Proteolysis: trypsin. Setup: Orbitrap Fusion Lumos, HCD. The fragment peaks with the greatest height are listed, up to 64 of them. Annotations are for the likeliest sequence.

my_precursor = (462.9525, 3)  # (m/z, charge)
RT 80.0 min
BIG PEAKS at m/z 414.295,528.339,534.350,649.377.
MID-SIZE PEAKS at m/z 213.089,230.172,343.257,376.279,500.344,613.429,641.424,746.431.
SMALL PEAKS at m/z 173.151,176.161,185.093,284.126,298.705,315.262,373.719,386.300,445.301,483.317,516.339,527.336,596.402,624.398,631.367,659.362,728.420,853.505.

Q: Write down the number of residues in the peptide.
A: It has 9 residues.

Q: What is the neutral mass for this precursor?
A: Multiplying (m/z − 1.00728) by 3 gives a neutral mass of 1385.836 Da.

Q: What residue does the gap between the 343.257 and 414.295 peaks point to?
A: The spacing comes out at 71.038. That corresponds to alanine (A), residue mass 71.037.

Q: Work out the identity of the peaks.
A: {"internal PD-CO": 185.093, "internal PD": 213.089, "cleaved tag": 230.172, "internal PDA": 284.126, "a1+": 315.262, "b1+": 343.257, "y5++": 373.719, "y1+": 376.279, "a2+": 386.300, "b2+": 414.295, "y2-H2O+": 445.301, "a3+": 500.344, "y3-H2O+": 516.339, "b3+": 528.339, "y3+": 534.350, "a4+": 613.429, "b4-NH3+": 624.398, "y4-H2O+": 631.367, "b4+": 641.424, "y4+": 649.377, "y5-H2O+": 728.420, "y5+": 746.431, "b6+": 853.505}

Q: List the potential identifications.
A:
1) [TMT6plex]-LANLPDASK[TMT6plex] - very high, 99%

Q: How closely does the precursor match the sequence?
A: Taking 462.9501 as the calculated m/z, the error equals +5.2 ppm.

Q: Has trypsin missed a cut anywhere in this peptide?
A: Missed cleavages: none.

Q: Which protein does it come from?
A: Uncharacterized protein (Dhaf_2993, B8FYU3), residues 47 to 55.